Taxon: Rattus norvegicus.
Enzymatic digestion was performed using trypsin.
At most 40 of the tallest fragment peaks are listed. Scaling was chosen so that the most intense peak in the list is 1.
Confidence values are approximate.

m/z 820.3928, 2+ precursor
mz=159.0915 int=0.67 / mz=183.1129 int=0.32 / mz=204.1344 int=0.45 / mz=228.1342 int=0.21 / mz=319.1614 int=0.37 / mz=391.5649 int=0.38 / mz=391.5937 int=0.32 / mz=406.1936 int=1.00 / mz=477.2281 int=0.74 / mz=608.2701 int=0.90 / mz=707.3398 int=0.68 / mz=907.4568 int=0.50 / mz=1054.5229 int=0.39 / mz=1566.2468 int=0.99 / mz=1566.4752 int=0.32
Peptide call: LNGDWFSIVMASDK[Carbamidomethyl] (prob. 50%); LNGDWFSIVMASD[Carbamidomethyl]K (prob. 25%); something unlisted (prob. 25%)
Same sequence; the site is what is uncertain.
Observed mass: 1638.771 Da
Annotated peaks (first sequence): 159.0915 [imm(W)], 204.1344 [y1], 228.1342 [b2], 319.1614 [y2], 406.1936 [y3], 477.2281 [y4], 608.2701 [y5], 707.3398 [y6], 907.4568 [y8], 1054.5229 [y9]